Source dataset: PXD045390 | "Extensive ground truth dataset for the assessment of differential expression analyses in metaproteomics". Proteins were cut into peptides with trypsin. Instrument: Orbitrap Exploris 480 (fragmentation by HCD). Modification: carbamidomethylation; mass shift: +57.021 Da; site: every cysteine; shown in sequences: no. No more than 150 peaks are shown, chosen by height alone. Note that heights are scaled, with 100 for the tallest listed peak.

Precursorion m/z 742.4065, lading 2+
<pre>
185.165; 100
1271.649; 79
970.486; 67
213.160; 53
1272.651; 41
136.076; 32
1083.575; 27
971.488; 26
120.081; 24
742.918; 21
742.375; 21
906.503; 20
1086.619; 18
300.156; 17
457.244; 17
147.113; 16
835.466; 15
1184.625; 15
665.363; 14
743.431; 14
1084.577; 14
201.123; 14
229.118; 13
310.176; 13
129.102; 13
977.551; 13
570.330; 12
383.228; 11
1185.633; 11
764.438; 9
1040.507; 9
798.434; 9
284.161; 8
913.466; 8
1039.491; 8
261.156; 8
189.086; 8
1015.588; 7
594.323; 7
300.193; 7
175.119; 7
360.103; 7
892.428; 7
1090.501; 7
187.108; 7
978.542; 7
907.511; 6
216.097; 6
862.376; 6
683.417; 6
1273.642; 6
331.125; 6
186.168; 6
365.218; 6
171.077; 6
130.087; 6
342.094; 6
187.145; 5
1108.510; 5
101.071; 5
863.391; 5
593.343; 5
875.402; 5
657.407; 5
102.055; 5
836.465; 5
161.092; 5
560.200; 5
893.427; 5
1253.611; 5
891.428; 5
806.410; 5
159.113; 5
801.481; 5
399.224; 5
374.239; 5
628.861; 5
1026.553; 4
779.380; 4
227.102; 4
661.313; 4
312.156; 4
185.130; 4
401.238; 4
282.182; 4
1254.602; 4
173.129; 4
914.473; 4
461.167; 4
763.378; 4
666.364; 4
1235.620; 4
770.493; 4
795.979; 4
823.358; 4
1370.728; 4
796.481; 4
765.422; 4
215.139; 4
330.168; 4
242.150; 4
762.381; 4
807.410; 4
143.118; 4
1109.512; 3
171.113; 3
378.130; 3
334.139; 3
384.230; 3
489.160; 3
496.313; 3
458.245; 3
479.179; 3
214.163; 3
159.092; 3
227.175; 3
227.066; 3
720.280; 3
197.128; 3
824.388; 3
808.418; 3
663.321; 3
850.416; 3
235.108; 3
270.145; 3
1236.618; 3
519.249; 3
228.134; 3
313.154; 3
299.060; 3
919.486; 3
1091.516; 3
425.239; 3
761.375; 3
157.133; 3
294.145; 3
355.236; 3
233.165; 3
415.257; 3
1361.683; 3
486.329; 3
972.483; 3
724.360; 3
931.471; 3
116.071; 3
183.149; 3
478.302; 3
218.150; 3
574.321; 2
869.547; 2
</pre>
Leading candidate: LVSTLGDDILFYK, low; LVSTIGDDILFYK, low
Mass alone cannot separate the I and L versions.
Observed mass: 1482.798 Da
Peaks accounted for for the first candidate: 120.081 immonium F, 129.102 y1-H2O, 130.087 y1-NH3, 136.076 immonium Y, 143.118 int(LG-CO), 147.113 y1, 159.113 int(VS-CO), 161.092 int(ST-CO), 171.077 int(ST-H2O), 171.113 int(LG), 185.165 a2, 186.168 a2 isotope, 187.108 int(VS), 187.145 int(TL-CO), 189.086 int(ST), 197.128 int(TL-H2O), 201.123 int(DI-CO), 213.160 b2, 214.163 b2 isotope, 215.139 int(TL), 227.175 int(IL), 229.118 int(DI), 282.182 b3-H2O, 300.193 b3, 310.176 y2, 383.228 b4-H2O, 384.230 b4-H2O isotope, 401.238 b4, 457.244 y3, 458.245 y3 isotope, 496.313 b5-H2O, 570.330 y4, 683.417 y5, 798.434 y6, 913.466 y7, 914.473 y7 isotope, 970.486 y8, 971.488 y8 isotope, 972.483 y8 2nd isotope, 1083.575 y9, 1084.577 y9 isotope, 1184.625 y10, 1185.633 y10 isotope, 1271.649 y11, 1272.651 y11 isotope, 1370.728 y12
Looks chimeric with: EDDFAAAVAGYLNK [z=2] - 261.156 y2, 360.103 b3, 374.239 y3, 594.323 y5, 665.363 y6, 720.280 b7, 835.466 y8, 906.503 y9